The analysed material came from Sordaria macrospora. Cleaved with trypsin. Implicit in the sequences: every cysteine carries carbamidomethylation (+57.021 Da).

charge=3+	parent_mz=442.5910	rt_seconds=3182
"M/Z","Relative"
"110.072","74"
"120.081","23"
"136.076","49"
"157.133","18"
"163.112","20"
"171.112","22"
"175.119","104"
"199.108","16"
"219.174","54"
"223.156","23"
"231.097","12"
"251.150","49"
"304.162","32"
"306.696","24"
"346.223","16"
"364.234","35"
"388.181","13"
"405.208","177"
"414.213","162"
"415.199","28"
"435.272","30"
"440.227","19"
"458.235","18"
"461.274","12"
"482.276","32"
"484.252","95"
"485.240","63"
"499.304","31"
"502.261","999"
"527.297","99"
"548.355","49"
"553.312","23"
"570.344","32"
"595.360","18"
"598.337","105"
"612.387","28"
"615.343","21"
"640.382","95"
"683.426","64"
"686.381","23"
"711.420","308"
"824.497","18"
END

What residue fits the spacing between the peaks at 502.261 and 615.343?
With a residue mass of 113.084, leucine or isoleucine (L/I) matches the gap of 113.082.

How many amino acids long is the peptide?
Residues: 11.

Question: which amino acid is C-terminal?
Residue: arginine (R).

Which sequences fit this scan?
YLHILALPTER [99%]

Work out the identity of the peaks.
ion	m/z
immonium H	110.07
immonium Y	136.08
PT-28 internal	171.11
y_1	175.12
PT internal	199.11
LH-28 internal	223.16
TE internal	231.10
LH internal	251.15
y_2	304.16
LHI internal	364.23
y_3-17	388.18
y_3	405.21
b_3	414.21
HILA internal	435.27
y_4-18	484.25
y_4-17	485.24
a_4	499.30
y_4	502.26
b_4	527.30
a_5	612.39
y_5	615.34
b_5	640.38
a_6	683.43
y_6	686.38
b_6	711.42
b_7	824.50

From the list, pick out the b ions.
b3, b4, b5, b6 and b7.

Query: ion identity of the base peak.
Identity of m/z 502.261: y_4 - the last 4 residues (PTER), charge 1+.

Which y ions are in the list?
y1, y2, y3, y4, y5 and y6.